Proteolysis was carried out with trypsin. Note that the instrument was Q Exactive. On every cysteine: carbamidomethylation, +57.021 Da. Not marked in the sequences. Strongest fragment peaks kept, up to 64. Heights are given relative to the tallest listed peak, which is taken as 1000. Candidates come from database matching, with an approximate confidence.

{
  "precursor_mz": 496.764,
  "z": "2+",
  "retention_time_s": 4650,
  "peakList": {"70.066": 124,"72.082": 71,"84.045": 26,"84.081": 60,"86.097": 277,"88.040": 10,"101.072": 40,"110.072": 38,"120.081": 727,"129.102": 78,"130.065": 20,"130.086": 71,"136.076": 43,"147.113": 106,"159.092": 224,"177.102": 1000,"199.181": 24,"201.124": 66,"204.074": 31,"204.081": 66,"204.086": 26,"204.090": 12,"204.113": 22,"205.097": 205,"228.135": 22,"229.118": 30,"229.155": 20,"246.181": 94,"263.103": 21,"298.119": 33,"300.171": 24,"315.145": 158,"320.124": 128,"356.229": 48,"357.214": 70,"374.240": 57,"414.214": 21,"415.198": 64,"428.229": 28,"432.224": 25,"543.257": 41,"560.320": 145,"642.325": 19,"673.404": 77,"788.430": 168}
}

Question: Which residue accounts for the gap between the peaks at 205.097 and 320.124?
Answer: Observed difference: 115.027. Matching residue: aspartate (D). Residue mass: 115.027.

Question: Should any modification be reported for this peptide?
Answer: None.

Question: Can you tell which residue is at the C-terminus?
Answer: Lysine (K)

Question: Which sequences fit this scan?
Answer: GFDLWQVK
Chance of being right: 99%

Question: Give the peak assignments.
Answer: immonium V (72.082), immonium Q-NH3 (84.045), immonium K-NH3 (84.081), immonium L/I (86.097), immonium D (88.040), immonium Q (101.072), immonium F (120.081), y1-H2O (129.102), y1-NH3 (130.086), y1 (147.113), immonium W (159.092), a2 (177.102), internal DL-CO (201.124), b2 (205.097), internal QV (228.135), internal DL (229.118), y2-NH3 (229.155), y2 (246.181), internal FD (263.103), internal LW (300.171), internal WQ (315.145), b3 (320.124), y3-H2O (356.229), y3-NH3 (357.214), y3 (374.240), internal WQV (414.214), b4-H2O (415.198), internal LWQ (428.229), internal DLWQ (543.257), y4 (560.320), y5 (673.404), y6 (788.430)

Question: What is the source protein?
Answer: Calreticulin (crtA, A0A1Q9DF44, Symbiodinium microadriaticum), residues 307 to 314; it is shared, with other genes numbering 3.

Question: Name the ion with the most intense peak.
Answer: At m/z 177.102: a2, corresponding to the first 2 residues (GF), charge 1+, minus CO.